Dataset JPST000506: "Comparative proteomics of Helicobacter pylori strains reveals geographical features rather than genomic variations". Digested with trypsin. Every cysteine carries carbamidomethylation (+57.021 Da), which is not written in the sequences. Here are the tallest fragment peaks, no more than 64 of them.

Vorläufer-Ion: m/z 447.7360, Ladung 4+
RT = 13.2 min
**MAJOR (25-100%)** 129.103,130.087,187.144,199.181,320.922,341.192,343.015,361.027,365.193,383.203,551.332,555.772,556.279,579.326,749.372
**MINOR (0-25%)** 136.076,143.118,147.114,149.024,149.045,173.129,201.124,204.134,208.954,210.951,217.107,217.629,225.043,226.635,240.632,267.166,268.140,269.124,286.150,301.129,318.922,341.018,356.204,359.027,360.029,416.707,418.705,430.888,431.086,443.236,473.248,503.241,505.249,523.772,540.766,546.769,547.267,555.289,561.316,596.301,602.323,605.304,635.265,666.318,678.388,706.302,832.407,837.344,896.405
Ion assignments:
129.10  y1-18
130.09  y1-17
147.11  y1
173.13  VT-28 internal
201.12  VT internal
204.13  y2
240.63  b4^2
268.14  b2-18
269.12  b2-17
286.15  b2
341.19  y3
365.19  b3-18
383.20  b3
443.24  precursor-18^4
473.25  y9-64^2
505.25  y9^2
523.77  y10-64^2
546.77  y10-18^2
547.27  y10-18^2 M+1
551.33  a5
555.29  y5
555.77  y10^2
561.32  b5-18
579.33  b5
596.30  y11-18^2
605.30  y11^2
678.39  b6
749.37  y7
832.41  y8-64
896.41  y8
Ranked matches: {"ERPPVVTIM[Oxidation]GHVDHGK": "99%"}
Calculated mass: 1786.9148 Da | Bonds covered: 12 of 15 | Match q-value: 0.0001 | Precursor neutral mass: 1786.915 Da